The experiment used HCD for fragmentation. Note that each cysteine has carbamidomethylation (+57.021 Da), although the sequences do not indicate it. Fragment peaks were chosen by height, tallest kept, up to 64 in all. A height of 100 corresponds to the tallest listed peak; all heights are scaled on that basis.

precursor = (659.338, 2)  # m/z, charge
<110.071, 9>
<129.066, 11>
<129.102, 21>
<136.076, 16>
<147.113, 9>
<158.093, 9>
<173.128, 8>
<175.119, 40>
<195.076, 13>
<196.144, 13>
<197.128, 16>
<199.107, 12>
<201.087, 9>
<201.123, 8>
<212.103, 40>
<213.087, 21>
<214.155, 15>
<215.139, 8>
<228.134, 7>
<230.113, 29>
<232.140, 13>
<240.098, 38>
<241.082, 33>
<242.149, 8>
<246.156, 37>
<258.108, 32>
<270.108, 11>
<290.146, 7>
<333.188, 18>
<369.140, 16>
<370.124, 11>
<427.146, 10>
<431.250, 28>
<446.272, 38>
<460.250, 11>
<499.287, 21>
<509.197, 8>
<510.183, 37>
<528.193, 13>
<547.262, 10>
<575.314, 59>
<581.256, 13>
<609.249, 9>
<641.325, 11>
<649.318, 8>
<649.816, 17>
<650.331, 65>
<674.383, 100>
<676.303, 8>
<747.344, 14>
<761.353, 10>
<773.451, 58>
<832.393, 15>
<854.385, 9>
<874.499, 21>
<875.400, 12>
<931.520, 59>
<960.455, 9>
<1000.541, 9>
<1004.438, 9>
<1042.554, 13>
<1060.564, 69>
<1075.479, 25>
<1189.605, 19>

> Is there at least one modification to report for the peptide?
No modification to report.

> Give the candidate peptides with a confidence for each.
QEEGTVVELTGR [99%]

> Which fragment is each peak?
* 175.12 = y1
* 232.14 = y2
* 333.19 = y3
* 446.27 = y4
* 575.31 = y5
* 674.38 = y6
* 773.45 = y7
* 874.50 = y8
* 931.52 = y9
* 1060.56 = y10
* 1189.61 = y11
* 258.11 = b2
* 158.09 = y1-NH3
* 1042.55 = y10-H2O
* 240.10 = b2-H2O
* 241.08 = b2-NH3
* 369.14 = b3-H2O
* 370.12 = b3-NH3
* 427.15 = b4-NH3
* 528.19 = b5-NH3
* 854.39 = b8-H2O
* 230.11 = a2
* 650.33 = prec-H2O^2
* 173.13 = internal-TV-CO
* 197.13 = internal-LT-H2O
* 201.12 = internal-TV
* 215.14 = internal-LT

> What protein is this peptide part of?
Alpha-2-macroglobulin (A2M, P01023), residues 327 to 338.

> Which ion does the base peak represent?
m/z 674.383 is identified as y6, representing the last 6 residues (VELTGR), charge 1+.

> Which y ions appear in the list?
y1, y2, y3, y4, y5, y6, y7, y8, y9, y10 and y11.